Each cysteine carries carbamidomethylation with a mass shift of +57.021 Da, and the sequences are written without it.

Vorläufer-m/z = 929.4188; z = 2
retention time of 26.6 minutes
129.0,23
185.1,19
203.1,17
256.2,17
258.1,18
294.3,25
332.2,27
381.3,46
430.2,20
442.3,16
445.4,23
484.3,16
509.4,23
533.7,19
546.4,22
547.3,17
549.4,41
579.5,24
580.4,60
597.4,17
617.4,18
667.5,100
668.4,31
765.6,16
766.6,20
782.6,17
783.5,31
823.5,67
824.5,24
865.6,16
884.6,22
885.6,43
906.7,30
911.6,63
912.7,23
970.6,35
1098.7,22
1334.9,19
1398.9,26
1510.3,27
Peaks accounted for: {"294.3": "y2+ +FK", "381.3": "y3+ +S", "509.4": "y4+ +Q", "580.4": "y5+ +A", "667.5": "y6+ +S", "766.6": "y7+ +V", "823.5": "y8+ +G", "970.6": "y9+ +M(ox)", "1098.7": "y10+ +Q", "1398.9": "y13+ +GDQ", "203.1": "b2+ +TT", "185.1": "b2-H2O+", "256.2": "b3-H2O+", "442.3": "b5-H2O+", "668.4": "y6+ 13C", "824.5": "y8+ 13C"}
Proposed peptides:
- TTAGEGDQQM(ox)GVSAQSFK	firm, 99%
Error: +1.1 ppm
Share of listed intensity explained: 48%
Cleavages seen: 11 of 17
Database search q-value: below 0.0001
Source protein: Peptidase M76 family protein (TGRH88_072640, A0A7J6K3C4)
Residues: 482-499
Protein's organism: Toxoplasma gondii
Neutral mass: 1856.823 Da
Order not shown by the fragments: A3-E5, G6-Q8, F17-K18

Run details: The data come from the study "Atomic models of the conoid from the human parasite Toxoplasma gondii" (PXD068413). Sampled organism(s): Toxoplasma gondii. The enzyme used for digestion was trypsin. Mass spectrometer: Orbitrap Eclipse. MS2 resolution: low (0.5 m/z tolerance).